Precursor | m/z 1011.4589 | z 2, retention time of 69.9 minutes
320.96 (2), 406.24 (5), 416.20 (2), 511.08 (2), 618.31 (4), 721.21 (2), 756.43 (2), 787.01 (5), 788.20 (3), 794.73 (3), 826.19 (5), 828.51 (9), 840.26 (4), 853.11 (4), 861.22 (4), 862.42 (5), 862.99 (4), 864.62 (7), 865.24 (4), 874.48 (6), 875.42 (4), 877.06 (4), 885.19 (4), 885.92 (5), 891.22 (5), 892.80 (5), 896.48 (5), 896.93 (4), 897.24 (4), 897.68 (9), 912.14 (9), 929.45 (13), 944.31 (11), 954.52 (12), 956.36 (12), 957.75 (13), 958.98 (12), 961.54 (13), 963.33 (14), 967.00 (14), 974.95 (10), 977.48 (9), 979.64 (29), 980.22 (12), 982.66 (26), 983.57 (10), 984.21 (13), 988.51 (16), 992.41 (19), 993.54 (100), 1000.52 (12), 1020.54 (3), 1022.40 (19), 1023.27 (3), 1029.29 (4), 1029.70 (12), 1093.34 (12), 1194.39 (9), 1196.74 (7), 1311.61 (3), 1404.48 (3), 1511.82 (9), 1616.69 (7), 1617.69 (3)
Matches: {"(tmtpro)-TPDPLTAPVDAEDC(cam)GC(cam)": 0.99}
Calculated mass: 2020.9042 Da
Share of listed intensity explained: 27%
Bonds covered: 8 of 15
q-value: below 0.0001
Assignments:
- b1, 406.24
- y4, 511.08
- b3, 618.31
- y7, 826.19
- b5, 828.51
- b6, 929.45
- b7-H2O, 982.66
- b7-H2O isotope, 983.57
- b7, 1000.52
- y9, 1022.40
- y9 isotope, 1023.27
- y10, 1093.34
- y11, 1194.39
- b9, 1196.74
- b10, 1311.61
- y13, 1404.48
- b12, 1511.82
- y15, 1616.69
- y15 isotope, 1617.69

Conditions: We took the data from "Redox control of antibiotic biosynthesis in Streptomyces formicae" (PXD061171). The sample derives from Streptomyces formicae. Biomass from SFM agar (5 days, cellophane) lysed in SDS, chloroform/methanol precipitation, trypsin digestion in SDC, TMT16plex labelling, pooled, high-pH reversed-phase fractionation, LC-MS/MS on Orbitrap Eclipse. Sample conditions: material: whole-cell biomass; medium: SFM agar; time: 5 days growth. The peptides come from proteins digested with trypsin. The measurements used Orbitrap Eclipse as the mass spectrometer and CID for fragmentation. Fragment tolerance: 0.5 m/z.